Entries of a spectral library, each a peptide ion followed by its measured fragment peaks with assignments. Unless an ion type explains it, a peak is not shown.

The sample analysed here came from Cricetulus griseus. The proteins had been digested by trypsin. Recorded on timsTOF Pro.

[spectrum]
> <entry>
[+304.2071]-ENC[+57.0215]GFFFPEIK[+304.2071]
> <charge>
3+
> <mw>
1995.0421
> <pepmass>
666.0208
mass       height     ion
--------------------------------
120.082    100        Imm-F
199.109    11         PE-CO internal
227.104    6          PE internal
305.214    2          intact tag
434.257    8          b1
451.321    14         y1
548.300    8          b2
564.403    14         y2
675.434    4          y3-H2O
680.336    3          a3
693.448    13         y3
708.329    7          b3
737.357    2          a4
748.327    2          b4-NH3
765.351    34         b4
790.498    33         y4
884.425    19         a5
912.421    28         b5
937.562    3          y5
1031.495   4          a6
1059.492   8          b6
Probability correct: 0.99

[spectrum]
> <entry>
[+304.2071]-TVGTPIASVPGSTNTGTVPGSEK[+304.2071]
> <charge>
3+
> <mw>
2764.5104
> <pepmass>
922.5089
mass       height     ion
--------------------------------
155.082    14         PG internal
188.102    2          TN-CO internal
216.099    2          TN internal
224.101    2          PGS-H2O internal
242.114    2          PGS internal
317.146    3          TNT internal
343.159    3          PGST internal
451.323    4          y1
457.206    2          PGSTN internal
505.330    2          b2
558.251    4          PGSTNT internal
562.354    3          b3
580.363    2          y2
645.390    5          b4-H2O
663.398    36         b4
667.390    3          y3
724.413    5          y4
742.442    4          b5-H2O
760.454    6          b5
821.466    100        y5
873.536    16         b6
920.537    7          y6
944.574    14         b7
1013.598   16         b8-H2O
1021.589   2          y7
1031.605   18         b8
1078.604   5          y8
1102.680   2          a9
1112.664   15         b9-H2O
1130.677   29         b9
1617.835   5          y14-H2O
1635.857   32         y14
Probability correct: 0.99